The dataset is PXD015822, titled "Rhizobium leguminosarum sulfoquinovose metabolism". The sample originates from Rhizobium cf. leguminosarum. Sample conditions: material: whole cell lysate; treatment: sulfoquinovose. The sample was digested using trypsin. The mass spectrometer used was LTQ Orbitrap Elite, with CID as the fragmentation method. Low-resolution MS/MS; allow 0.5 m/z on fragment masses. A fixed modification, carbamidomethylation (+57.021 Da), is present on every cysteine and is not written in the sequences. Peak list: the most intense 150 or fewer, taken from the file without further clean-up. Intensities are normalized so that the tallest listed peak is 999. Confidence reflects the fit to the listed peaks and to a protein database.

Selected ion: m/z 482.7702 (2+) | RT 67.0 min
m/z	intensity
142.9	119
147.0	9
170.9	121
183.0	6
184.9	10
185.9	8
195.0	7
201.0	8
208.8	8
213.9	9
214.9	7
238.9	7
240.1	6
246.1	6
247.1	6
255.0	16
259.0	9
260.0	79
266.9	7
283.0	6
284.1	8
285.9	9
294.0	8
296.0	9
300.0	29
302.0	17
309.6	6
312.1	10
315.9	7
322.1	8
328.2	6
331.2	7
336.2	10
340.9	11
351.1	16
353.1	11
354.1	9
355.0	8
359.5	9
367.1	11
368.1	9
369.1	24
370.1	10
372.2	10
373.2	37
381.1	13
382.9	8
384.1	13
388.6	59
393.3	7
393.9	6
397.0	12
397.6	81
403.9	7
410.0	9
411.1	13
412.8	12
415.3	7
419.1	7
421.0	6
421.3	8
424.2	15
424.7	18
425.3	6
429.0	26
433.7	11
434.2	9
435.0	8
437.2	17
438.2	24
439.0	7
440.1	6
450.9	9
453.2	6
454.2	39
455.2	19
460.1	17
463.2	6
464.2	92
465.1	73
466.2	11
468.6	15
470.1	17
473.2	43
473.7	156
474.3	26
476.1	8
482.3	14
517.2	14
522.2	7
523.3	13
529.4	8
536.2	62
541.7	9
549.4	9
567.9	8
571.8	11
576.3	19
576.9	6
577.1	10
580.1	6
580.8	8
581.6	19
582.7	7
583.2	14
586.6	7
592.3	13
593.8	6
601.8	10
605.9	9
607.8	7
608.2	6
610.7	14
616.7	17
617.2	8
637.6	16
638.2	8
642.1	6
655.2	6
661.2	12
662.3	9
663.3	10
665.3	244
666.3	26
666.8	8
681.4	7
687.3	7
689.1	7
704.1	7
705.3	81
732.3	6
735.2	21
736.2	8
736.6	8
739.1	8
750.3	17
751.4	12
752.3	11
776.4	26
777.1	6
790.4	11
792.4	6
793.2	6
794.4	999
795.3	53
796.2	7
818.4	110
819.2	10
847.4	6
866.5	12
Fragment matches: y2 260.0, y3 373.2, y4 536.2, y5 665.3, y6 794.4, y6^2 397.6, y7^2 454.2, b2 170.9, b3 300.0, b4 429.0, b6 705.3, b7 818.4, y6-18 776.4, y6-18^2 388.6, a2 142.9, precursor-18^2 473.7, y5 iso1 666.3, y6 iso1 795.3, b7 iso1 819.2
Top candidate: GIEEYLLK, confident, 99%
Modified residues: none | Precursor mass error: -1.9 ppm | Backbone bonds with an ion: 7 of 7 | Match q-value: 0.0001 | Residues whose order the peaks leave open: none